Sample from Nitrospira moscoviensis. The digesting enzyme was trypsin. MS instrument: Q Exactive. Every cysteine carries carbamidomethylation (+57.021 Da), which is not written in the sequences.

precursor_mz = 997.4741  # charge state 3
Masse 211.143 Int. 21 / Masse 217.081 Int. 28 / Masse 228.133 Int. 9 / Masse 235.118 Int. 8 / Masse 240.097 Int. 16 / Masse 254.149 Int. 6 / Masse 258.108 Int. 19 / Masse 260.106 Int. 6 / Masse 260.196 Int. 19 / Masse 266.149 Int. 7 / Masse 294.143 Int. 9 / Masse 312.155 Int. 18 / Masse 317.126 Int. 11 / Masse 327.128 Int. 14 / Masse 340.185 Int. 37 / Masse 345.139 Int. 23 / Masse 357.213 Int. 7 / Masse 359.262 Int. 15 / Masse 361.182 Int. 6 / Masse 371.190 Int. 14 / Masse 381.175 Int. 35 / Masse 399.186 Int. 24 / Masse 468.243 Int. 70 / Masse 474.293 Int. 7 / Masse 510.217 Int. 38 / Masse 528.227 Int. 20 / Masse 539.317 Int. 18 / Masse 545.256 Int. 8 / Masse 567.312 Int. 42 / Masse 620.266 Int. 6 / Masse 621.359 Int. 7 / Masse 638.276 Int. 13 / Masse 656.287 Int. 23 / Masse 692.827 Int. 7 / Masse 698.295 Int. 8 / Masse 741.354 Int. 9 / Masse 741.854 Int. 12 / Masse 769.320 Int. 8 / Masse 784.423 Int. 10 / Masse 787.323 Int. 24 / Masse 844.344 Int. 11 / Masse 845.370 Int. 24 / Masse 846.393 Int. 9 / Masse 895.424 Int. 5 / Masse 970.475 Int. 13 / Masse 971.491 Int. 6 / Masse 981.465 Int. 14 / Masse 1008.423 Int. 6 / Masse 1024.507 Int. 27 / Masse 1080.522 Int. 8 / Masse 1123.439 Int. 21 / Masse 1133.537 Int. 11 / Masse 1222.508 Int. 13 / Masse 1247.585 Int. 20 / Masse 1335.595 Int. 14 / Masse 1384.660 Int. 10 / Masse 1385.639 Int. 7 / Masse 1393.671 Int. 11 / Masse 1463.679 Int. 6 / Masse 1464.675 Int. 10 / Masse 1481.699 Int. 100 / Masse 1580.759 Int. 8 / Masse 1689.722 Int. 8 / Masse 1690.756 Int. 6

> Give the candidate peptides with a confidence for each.
[-17.0265]-QSLSEQMGVPLEQVPHNYGEYFDVLK
Reliability: almost certain, 99%

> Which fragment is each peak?
mz,ion
260.196,y2
359.262,y3
474.293,y4
621.359,y5
784.423,y6
970.475,y8
1133.537,y9
1247.585,y10
1384.660,y11
692.827,y11++
1481.699,y12
741.354,y12++
1580.759,y13
1024.507,y17++
312.155,b3
399.186,b4
528.227,b5
656.287,b6
787.323,b7
844.344,b8
1463.679,y12-H2O
1464.675,y12-NH3
846.393,y14-NH3++
294.143,b3-H2O
381.175,b4-H2O
510.217,b5-H2O
638.276,b6-H2O
769.320,b7-H2O
371.190,a4
211.143,int. PL
217.081,int. SE
228.133,int. QV
235.118,int. PH
240.097,int. EQ-H2O
254.149,int. GVP
258.108,int. EQ
260.106,int. QM
317.126,int. QMG
327.128,int. SEQ-H2O
340.185,int. PLE
345.139,int. SEQ
468.243,int. PLEQ
567.312,int. PLEQV
741.854,y12++ isotope

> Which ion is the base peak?
Peak at m/z 1481.699, assigned y12: the last 12 residues (PHNYGEYFDVLK), charge 1+.

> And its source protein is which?
Uncharacterized protein (NITMOv2_4221, A0A0K2GI29), residues 107 to 132.

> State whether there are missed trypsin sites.
Missed sites: 0.

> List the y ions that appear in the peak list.
y2, y3, y4, y5, y6, y8, y9, y10, y11, y12, y13 and y17.